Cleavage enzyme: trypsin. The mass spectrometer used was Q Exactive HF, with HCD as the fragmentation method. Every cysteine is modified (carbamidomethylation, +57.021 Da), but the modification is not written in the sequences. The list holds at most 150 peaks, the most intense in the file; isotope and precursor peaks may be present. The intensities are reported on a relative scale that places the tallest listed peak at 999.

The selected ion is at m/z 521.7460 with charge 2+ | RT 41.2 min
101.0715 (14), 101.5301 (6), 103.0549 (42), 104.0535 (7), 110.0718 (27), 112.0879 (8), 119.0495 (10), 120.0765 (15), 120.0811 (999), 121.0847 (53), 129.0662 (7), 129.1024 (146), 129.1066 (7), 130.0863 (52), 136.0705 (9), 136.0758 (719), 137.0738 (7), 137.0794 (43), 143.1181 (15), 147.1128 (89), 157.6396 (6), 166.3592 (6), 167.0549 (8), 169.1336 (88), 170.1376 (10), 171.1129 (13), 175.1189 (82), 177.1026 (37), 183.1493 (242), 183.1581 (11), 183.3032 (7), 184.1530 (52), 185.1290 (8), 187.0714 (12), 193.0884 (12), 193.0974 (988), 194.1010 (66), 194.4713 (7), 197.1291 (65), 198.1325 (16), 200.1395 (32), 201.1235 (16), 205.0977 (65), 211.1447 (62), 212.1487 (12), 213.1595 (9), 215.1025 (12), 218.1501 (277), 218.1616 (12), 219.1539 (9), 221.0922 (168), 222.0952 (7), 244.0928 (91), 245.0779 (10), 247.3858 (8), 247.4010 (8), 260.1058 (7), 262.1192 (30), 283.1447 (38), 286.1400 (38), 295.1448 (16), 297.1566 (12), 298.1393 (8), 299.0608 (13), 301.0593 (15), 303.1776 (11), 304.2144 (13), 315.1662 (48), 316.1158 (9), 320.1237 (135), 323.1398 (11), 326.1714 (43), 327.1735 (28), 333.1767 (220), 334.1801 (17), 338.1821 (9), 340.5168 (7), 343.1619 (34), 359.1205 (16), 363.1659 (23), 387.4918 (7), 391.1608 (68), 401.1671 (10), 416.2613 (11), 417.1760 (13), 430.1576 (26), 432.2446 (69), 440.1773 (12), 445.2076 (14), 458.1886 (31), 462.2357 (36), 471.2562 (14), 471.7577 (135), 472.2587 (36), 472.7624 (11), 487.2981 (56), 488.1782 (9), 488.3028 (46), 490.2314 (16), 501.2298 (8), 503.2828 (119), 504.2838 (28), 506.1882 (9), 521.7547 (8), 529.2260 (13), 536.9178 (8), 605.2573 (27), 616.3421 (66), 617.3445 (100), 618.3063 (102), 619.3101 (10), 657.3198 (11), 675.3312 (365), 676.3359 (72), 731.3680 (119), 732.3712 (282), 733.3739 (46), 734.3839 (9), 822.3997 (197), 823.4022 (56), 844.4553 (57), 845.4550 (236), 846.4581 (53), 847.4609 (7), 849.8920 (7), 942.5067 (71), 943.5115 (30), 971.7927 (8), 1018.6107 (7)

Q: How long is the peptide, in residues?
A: 10 residues long.

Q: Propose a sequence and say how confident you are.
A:
* GYFGDAVDAK [very high, 99%]

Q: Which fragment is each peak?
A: 147.1128 = y1 +K, 218.1501 = y2 +A, 333.1767 = y3 +D, 432.2446 = y4 +V, 503.2828 = y5 +A, 618.3063 = y6 +D, 675.3312 = y7 +G, 822.3997 = y8 +F, 221.0922 = b2 +GY, 129.1024 = y1-H2O, 130.0863 = y1-NH3, 200.1395 = y2-H2O, 201.1235 = y2-NH3, 315.1662 = y3-H2O, 657.3198 = y7-H2O, 193.0974 = a2, 143.1181 = int. AV-CO, 171.1129 = int. AV, 177.1026 = int. FG-CO, 187.0714 = int. DA, 205.0977 = int. FG, 215.1025 = int. VD, 244.0928 = int. GDA, 286.1400 = int. DAV, 320.1237 = int. FGD, 343.1619 = int. GDAV, 391.1608 = int. FGDA, 401.1671 = int. DAVD, 120.0811 = imm F, 136.0758 = imm Y, 121.0847 = imm F isotope, 137.0794 = imm Y isotope, 194.1010 = a2 isotope, 219.1539 = y2 isotope, 222.0952 = b2 isotope, 334.1801 = y3 isotope, 504.2838 = y5 isotope, 619.3101 = y6 isotope, 676.3359 = y7 isotope, 823.4022 = y8 isotope

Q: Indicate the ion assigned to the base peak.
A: The ion at m/z 120.0811 is imm F, corresponding to the immonium ion of phenylalanine.

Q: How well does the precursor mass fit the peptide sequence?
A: +0.7 ppm, based on a calculated m/z of 521.7456.

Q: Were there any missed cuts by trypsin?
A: No, none.